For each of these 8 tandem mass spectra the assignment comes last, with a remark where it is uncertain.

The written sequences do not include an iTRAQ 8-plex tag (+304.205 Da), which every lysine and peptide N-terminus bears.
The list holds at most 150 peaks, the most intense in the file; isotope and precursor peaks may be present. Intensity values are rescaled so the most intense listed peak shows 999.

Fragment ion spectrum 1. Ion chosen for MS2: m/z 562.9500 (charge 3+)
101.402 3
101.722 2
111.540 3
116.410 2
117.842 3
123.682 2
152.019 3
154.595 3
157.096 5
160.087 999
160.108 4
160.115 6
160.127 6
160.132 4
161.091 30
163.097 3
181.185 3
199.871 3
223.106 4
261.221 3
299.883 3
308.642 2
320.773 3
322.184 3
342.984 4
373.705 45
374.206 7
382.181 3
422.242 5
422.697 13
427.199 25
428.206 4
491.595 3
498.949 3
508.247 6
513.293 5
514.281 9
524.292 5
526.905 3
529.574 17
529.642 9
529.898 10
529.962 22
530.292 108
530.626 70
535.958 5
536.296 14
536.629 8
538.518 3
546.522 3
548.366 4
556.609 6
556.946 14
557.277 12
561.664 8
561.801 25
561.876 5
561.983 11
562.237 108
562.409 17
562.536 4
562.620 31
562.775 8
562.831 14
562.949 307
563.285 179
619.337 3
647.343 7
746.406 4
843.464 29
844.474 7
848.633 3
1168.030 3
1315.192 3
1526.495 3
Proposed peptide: SRES[Phospho]PVTAVSNR (tentative); S[Phospho]RESPVTAVSNR (speculative)
These differ only in where the modification sits.
Matched peaks, taking the likeliest candidate:
y6+	647.34
y7+	746.41
y7++	373.71
y8+	843.46
y8++	422.24
b4++	422.70
precursor-H3PO4+++	530.29
precursor-H2O+++	556.95
y7++ isotope	374.21
precursor-H3PO4+++ isotope	530.63
precursor-H2O+++ isotope	557.28
y8+ isotope	844.47

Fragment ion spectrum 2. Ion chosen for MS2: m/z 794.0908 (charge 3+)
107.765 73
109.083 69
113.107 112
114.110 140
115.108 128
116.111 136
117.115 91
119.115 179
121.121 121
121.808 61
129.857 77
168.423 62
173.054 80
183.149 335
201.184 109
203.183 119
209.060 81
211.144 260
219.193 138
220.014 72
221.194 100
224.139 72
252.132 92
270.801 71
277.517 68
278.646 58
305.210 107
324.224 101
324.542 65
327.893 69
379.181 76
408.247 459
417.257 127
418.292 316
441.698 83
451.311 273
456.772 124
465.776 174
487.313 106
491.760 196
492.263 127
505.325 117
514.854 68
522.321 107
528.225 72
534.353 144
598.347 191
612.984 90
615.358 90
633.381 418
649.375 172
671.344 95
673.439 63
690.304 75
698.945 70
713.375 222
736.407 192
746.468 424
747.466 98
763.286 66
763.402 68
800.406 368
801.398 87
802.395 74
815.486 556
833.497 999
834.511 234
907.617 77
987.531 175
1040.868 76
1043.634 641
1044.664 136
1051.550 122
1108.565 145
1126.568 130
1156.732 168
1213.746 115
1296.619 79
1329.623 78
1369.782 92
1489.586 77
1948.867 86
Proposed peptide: LSQLSPLLGSS[Phospho]LSDM[Oxidation]K (fair); LSQLSPLLGS[Phospho]SLSDM[Oxidation]K (speculative)
These differ only in where the modification sits.
Matched peaks, taking the likeliest candidate:
y1+	451.31
y2+	598.35
y3+	713.38
y4+	800.41
b1+	418.29
b2+	505.33
b3+	633.38
b4+	746.47
b5+	833.50
b7+	1043.63
b8+	1156.73
b9+	1213.75
y2-CH4SO+	534.35
y3-CH4SO+	649.38
y4-CH4SO+	736.41
y6-H3PO4++	491.76
y8-H3PO4+	1126.57
b2-H2O+	487.31
b5-H2O+	815.49
b11-H3PO4+	1369.78
internal-PL-CO	183.15
internal-PL	211.14
internal-PLL	324.22
intact tag	305.21
reporter	113.11
reporter	114.11
reporter	115.11
reporter	116.11
reporter	117.12
reporter	119.12
reporter	121.12
y6-H3PO4++ isotope	492.26
b4+ isotope	747.47

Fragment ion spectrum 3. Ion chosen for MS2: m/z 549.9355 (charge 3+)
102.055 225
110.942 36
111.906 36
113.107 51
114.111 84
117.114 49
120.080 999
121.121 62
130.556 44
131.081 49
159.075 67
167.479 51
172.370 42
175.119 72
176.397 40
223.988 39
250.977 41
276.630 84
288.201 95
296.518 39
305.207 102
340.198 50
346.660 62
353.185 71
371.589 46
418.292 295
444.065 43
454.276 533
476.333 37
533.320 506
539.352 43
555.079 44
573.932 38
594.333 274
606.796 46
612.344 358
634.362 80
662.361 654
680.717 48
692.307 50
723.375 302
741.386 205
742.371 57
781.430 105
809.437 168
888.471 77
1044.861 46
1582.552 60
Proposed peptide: IDEFEGTPS[Phospho]IR (firm)
Matched peaks:
y1+	175.12
y2+	288.20
y4++	276.63
b1+	418.29
b2+	533.32
b3+	662.36
b4+	809.44
y4-H3PO4+	454.28
y6-H3PO4+	612.34
y6-H2O+	692.31
y6-H2O++	346.66
y7-H3PO4+	741.39
y8-H3PO4+	888.47
a3+	634.36
a4+	781.43
internal-GT-CO	131.08
internal-GT	159.08
Imm-E	102.06
reporter	113.11
reporter	114.11
reporter	117.11
reporter	121.12

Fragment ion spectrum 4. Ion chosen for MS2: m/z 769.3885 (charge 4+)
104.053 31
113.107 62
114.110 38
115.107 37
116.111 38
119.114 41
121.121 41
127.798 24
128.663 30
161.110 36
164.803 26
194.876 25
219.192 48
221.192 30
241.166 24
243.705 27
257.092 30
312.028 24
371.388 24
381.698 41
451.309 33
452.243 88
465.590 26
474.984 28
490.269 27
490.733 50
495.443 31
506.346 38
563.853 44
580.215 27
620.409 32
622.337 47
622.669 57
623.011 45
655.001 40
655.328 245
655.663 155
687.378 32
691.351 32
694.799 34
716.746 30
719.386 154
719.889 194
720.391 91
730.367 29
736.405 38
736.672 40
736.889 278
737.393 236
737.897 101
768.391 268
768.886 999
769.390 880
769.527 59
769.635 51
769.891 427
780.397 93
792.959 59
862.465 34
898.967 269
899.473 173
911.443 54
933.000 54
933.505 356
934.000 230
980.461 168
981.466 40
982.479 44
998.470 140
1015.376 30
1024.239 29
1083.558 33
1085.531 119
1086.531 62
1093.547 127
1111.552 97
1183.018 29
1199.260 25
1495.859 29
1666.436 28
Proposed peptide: TDTSAMSIPS[Phospho]DSEEIDKGAK (fair); TDTSAMSIPSDS[Phospho]EEIDKGAK (speculative)
These differ only in where the modification sits.
Matched peaks, taking the likeliest candidate:
y1+	451.31
y4++	506.35
y5++	563.85
y6++	620.41
y9++	792.96
y12++	982.48
y12+++	655.33
b3+	622.34
b5+	780.40
b6+	911.44
b7+	998.47
b8+	1111.55
y12-H3PO4++	933.51
b4-H2O+	691.35
b7-H2O+	980.46
b8-H2O+	1093.55
a8+	1083.56
precursor++++	769.39
Imm-M	104.05
reporter	113.11
reporter	114.11
reporter	115.11
reporter	116.11
reporter	119.11
reporter	121.12
y12+++ isotope	655.66
precursor++++ isotope	769.64
y12-H3PO4++ isotope	934.00
b7-H2O+ isotope	981.47

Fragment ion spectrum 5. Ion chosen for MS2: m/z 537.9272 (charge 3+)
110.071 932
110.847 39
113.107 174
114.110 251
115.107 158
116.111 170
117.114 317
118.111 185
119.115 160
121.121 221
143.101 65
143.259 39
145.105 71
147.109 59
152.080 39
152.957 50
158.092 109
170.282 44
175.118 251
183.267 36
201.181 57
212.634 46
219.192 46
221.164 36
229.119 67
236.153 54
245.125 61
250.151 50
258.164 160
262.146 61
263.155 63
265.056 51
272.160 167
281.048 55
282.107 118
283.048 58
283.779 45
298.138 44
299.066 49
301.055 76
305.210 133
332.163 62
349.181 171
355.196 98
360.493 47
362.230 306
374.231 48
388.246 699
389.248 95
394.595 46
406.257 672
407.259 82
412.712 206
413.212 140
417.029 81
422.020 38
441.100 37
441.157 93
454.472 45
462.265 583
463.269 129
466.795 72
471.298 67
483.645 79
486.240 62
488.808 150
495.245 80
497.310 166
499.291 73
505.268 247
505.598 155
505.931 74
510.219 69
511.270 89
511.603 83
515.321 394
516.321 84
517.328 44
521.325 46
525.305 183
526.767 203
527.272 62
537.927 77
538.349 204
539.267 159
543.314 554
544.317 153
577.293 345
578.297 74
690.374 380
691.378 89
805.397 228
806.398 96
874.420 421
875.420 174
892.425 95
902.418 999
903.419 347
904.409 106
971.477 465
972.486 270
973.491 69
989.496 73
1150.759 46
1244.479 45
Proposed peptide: THPS[Phospho]DLDLSSR (firm)
Matched peaks:
y1+	175.12
y2+	262.15
y3+	349.18
y4+	462.27
y5+	577.29
y6+	690.37
y7+	805.40
b1+	406.26
b2+	543.31
b2++	272.16
y1-NH3+	158.09
y2-NH3+	245.13
y8-H3PO4+	874.42
y9-H3PO4+	971.48
y9-H3PO4++	486.24
b2-H2O+	525.31
b2-H2O++	263.16
b4-H3PO4++	355.20
b5-H3PO4++	412.71
b7-H3PO4++	526.77
a2+	515.32
precursor-H3PO4+++	505.27
precursor+++	537.93
internal-DL	229.12
internal-PS[Phospho]	265.06
Imm-H	110.07
intact tag	305.21
reporter	113.11
reporter	114.11
reporter	115.11
reporter	116.11
reporter	117.11
reporter	118.11
reporter	119.12
reporter	121.12
b1+ isotope	407.26
b5-H3PO4++ isotope	413.21
y4+ isotope	463.27
precursor-H3PO4+++ isotope	505.60
precursor-H3PO4+++ 2nd isotope	505.93
a2+ isotope	516.32
a2+ 2nd isotope	517.33
b7-H3PO4++ isotope	527.27
b2+ isotope	544.32
y5+ isotope	578.30
y6+ isotope	691.38
y7+ isotope	806.40
y8-H3PO4+ isotope	875.42
y9-H3PO4+ isotope	972.49
y9-H3PO4+ 2nd isotope	973.49

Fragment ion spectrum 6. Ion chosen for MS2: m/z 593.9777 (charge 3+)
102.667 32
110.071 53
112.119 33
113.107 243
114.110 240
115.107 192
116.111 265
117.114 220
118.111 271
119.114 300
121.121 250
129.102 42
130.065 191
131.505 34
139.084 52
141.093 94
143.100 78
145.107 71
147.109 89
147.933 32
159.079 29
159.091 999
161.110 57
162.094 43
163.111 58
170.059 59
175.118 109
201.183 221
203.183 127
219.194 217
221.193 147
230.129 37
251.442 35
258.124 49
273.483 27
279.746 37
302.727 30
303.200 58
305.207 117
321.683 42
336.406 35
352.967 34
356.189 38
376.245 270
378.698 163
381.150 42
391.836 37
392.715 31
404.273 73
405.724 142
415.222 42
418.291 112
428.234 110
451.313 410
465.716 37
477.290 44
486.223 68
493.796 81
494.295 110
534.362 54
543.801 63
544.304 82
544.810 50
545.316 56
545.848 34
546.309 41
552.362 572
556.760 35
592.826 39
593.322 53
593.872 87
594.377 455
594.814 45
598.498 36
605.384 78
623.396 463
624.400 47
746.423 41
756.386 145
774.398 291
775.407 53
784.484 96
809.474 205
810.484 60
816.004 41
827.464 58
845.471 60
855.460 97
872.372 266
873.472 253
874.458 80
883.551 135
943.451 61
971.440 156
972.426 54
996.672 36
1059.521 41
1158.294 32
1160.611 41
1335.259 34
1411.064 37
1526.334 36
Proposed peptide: ATS[Phospho]GGNVWATK (firm)
Matched peaks:
y1+	451.31
y2+	552.36
y3+	623.40
y4+	809.47
b1+	376.25
b2+	477.29
b6+	872.37
b7+	971.44
y3-H2O+	605.38
y3-H2O++	303.20
b3-H3PO4+	546.31
b6-H3PO4+	774.40
a7+	943.45
Imm-W	159.09
intact tag	305.21
reporter	113.11
reporter	114.11
reporter	115.11
reporter	116.11
reporter	117.11
reporter	118.11
reporter	119.11
reporter	121.12
y3+ isotope	624.40
b6-H3PO4+ isotope	775.41
y4+ isotope	810.48

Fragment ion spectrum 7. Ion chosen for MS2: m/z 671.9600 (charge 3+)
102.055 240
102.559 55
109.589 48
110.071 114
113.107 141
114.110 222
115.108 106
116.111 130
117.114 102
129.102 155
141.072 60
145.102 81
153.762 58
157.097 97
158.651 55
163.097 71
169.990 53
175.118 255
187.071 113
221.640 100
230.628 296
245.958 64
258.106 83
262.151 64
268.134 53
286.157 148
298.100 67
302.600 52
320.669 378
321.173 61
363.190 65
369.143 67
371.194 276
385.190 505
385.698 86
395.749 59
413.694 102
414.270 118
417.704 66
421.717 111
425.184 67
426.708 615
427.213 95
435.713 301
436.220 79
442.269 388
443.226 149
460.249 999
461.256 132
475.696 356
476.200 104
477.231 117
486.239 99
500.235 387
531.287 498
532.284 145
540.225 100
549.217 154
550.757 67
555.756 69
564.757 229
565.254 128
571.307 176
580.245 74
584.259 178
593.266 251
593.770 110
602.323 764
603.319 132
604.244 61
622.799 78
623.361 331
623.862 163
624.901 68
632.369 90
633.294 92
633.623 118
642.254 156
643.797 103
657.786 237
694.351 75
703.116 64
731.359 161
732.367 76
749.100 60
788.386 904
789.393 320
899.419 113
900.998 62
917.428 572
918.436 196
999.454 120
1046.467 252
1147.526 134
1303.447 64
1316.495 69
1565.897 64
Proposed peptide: HES[Phospho]ETEEGEAAPTSR (firm)
Matched peaks:
y1+	175.12
y2+	262.15
y4+	460.25
y4++	230.63
y5+	531.29
y6+	602.32
y7+	731.36
y8+	788.39
y9+	917.43
y10+	1046.47
y11+	1147.53
b1+	442.27
b1++	221.64
b2+	571.31
b2++	286.16
b6++	549.22
b8++	642.25
y4-NH3+	443.23
y9-H2O+	899.42
b3-H3PO4++	320.67
b4-H3PO4++	385.19
b5-H3PO4++	435.71
b5-H2O++	475.70
b6-H3PO4+	999.45
b6-H3PO4++	500.24
b6-H2O++	540.23
b7-H3PO4++	564.76
b8-H3PO4++	593.27
b9-H3PO4++	657.79
a1+	414.27
internal-EG	187.07
internal-GEA	258.11
Imm-E	102.06
Imm-H	110.07
reporter	113.11
reporter	114.11
reporter	115.11
reporter	116.11
reporter	117.11
b3-H3PO4++ isotope	321.17
y4+ isotope	461.26
b5-H2O++ isotope	476.20
b7-H3PO4++ isotope	565.25
b8-H3PO4++ isotope	593.77
y7+ isotope	732.37
y8+ isotope	789.39
y9+ isotope	918.44

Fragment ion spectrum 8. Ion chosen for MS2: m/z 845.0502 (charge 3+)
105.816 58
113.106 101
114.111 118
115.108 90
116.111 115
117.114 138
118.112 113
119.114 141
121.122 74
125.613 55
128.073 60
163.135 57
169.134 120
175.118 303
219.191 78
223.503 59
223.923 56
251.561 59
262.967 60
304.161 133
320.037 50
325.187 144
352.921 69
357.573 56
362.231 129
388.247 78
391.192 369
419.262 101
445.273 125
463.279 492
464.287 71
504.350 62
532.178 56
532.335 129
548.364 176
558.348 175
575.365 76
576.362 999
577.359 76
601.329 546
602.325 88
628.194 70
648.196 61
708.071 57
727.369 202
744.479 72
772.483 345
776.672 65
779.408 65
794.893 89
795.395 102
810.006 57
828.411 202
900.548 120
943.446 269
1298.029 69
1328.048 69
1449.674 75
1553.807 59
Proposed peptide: GTIPVQEDNSM[Oxidation]DTGS[Phospho]PLSER (firm)
Matched peaks:
y1+	175.12
y2+	304.16
y3+	391.19
y5+	601.33
b1+	362.23
b2+	463.28
b3+	576.36
b5+	772.48
b6+	900.55
y7-H3PO4+	727.37
y8-H3PO4+	828.41
y9-H3PO4+	943.45
b2-H2O+	445.27
b3-H2O+	558.35
a3+	548.36
internal-PVQ	325.19
reporter	113.11
reporter	114.11
reporter	115.11
reporter	116.11
reporter	117.11
reporter	118.11
reporter	119.11
reporter	121.12
b2+ isotope	464.29

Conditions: The sample derives from Phaeodactylum tricornutum. The digesting enzyme was trypsin. The instrument in this experiment was LTQ Orbitrap Velos.